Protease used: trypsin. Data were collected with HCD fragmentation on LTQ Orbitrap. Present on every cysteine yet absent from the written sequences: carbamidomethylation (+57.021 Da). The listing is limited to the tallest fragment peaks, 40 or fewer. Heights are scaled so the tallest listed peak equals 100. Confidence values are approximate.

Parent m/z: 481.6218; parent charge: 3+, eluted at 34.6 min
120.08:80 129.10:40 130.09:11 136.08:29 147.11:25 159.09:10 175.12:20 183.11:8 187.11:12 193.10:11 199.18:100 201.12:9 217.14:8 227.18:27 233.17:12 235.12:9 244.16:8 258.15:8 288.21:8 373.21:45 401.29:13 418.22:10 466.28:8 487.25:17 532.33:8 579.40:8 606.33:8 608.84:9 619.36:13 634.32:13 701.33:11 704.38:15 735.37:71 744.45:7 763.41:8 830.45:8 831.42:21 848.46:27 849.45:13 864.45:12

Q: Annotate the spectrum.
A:
175.12,y1 +R
288.21,y2 +I
401.29,y3 +I
532.33,y4 +M
619.36,y5 +S
763.41,y7 +GS
864.45,y8 +T
608.84,y11++ +RPV
227.18,b2 +II
579.40,b5 +RPV
373.21,y7-H2O++
199.18,a2
258.15,int. VTG

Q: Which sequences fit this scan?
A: IIRPVTGSSMIIR (prob. 99%)

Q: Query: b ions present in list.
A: b2 and b5.

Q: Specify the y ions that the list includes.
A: y1, y2, y3, y4, y5, y7, y8 and y11.

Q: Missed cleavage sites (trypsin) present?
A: None present.